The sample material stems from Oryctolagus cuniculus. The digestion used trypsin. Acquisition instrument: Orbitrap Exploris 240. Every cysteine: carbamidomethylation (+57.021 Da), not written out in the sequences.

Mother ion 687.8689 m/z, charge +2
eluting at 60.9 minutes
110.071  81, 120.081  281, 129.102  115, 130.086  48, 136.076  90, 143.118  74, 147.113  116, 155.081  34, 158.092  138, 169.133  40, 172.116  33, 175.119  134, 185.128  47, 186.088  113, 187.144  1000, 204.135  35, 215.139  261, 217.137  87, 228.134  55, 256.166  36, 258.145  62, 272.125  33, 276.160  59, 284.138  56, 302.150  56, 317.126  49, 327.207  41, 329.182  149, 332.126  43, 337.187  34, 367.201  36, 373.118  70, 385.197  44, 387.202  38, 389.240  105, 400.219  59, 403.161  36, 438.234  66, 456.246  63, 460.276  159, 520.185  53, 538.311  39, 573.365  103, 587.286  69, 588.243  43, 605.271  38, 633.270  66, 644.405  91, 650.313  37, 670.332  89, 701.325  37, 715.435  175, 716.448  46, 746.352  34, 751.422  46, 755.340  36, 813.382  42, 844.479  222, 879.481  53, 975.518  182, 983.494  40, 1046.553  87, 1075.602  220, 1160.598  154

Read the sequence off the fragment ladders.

For precursor m/z 687.8689 and charge 2+: neutral mass 1373.723 Da.

The y series is read from the C-terminus and starts from water plus a proton (19.018):
y1 147.113: +128.095 = K
y3 389.240: +242.127 = a gap that fits E + L/I, or K + N (order open)
y4 460.276: +71.036 = A
y5 573.365: +113.089 = L/I
y7 715.435: +142.070 = maybe A + A
y8 844.479: +129.044 = E
y9 975.518: +131.039 = M
y10 1046.553: +71.035 = A
y11 1160.598: +114.045 = N
Gap from the last y ion to MH+: 214.13 = a gap that fits L/I + T (order open)

Stepping through the b ions from the N-terminus, beginning from a proton (1.007):
b2 215.139: +214.132 = a gap that fits L/I + T (order open)
b3 329.182: +114.043 = N
b4 400.219: +71.037 = A

The steps fix (214.132 Da)NAME(142.070 Da)LA(242.127 Da)K, where a mass stands for residues that they leave open. Each L may be isoleucine.

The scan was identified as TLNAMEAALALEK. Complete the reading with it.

214.132 Da is TL, whose residues add up to 214.132.
142.070 Da is AA, whose residues add up to 142.074.
242.127 Da is LE, whose residues add up to 242.127.
The whole peptide comes to 1373.722 Da, against 1373.723 measured.

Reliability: 0.99
Fragment annotation: 129.102 y1-H2O | 130.086 y1-NH3 | 147.113 y1 | 158.092 internal-NA-CO | 185.128 internal-AL | 186.088 internal-NA | 187.144 a2 | 215.139 b2 | 228.134 internal-LN | 256.166 internal-AAL | 258.145 y2-H2O | 272.125 internal-EAA | 317.126 internal-NAM | 329.182 b3 | 332.126 internal-AME | 389.240 y3 | 400.219 b4 | 460.276 y4 | 573.365 y5 | 715.435 y7 | 844.479 y8 | 975.518 y9 | 1046.553 y10 | 1160.598 y11